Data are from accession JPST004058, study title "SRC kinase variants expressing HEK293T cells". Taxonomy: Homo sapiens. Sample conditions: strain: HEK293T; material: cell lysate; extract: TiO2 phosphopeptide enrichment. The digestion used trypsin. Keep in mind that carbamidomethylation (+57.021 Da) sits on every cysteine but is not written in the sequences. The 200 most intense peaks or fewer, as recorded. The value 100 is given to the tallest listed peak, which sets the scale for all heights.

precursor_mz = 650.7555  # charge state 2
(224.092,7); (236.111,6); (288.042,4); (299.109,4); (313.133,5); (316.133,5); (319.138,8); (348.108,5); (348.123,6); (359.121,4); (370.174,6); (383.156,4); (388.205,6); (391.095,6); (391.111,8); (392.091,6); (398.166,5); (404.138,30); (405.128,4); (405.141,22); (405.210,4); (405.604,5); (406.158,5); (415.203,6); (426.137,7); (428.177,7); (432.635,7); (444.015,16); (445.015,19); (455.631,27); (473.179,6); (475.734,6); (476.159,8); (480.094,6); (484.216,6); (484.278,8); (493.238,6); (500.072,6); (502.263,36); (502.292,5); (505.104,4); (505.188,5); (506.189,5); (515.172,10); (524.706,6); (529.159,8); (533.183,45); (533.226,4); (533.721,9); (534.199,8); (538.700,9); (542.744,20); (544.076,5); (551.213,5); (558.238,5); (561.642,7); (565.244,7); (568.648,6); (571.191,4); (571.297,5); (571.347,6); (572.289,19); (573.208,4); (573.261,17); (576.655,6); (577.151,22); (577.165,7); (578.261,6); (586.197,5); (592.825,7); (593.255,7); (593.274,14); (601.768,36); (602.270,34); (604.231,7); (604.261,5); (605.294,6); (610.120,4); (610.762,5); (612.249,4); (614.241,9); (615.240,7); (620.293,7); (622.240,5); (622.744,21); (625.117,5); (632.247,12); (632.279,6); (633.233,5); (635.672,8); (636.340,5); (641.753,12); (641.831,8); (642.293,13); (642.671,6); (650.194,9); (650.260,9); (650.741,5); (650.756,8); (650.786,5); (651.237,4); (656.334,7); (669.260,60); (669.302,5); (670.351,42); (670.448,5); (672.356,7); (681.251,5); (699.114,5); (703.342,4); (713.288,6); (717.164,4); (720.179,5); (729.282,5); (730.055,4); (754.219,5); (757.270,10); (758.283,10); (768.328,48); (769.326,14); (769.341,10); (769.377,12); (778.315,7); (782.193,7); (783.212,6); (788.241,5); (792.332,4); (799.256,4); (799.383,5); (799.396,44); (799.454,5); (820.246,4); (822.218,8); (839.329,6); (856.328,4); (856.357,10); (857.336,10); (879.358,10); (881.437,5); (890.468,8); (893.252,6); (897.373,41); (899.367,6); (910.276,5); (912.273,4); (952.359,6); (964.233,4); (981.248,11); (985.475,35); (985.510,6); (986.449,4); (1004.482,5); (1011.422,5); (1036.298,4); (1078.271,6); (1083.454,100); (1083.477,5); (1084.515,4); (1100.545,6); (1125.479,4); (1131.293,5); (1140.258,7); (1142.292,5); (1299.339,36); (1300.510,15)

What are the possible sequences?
{"GCWEVS[Phospho]PTER": "high"}

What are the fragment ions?
b3 (404.138) | y3 (405.210) | CWE internal (476.159) | y8-98(2+) (493.238) | y4 (502.263) | a4 (505.188) | b4-18 (515.172) | b4 (533.183) | y8-18(2+) (533.226) | y8-17(2+) (533.721) | y9-98(2+) (573.261) | precursor-98(2+) (601.768) | precursor-98(2+) 13C (602.270) | b5-18 (614.241) | b5-18 13C (615.240) | y9(2+) (622.240) | b5 (632.247) | precursor-18(2+) (641.753) | precursor(2+) (650.756) | y5 (669.260) | y6-98 (670.351) | y6 (768.328) | y6 13C (769.326) | b6 (799.256) | y7-98 (799.396) | y7-18 (879.358) | y7 (897.373) | b8-98 (899.367) | y8-98 (985.475) | y8 (1083.454) | precursor (1300.510)

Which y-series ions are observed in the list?
y3, y4, y5, y6, y7, y8 and y9.

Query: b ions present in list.
b3, b4, b5 and b6.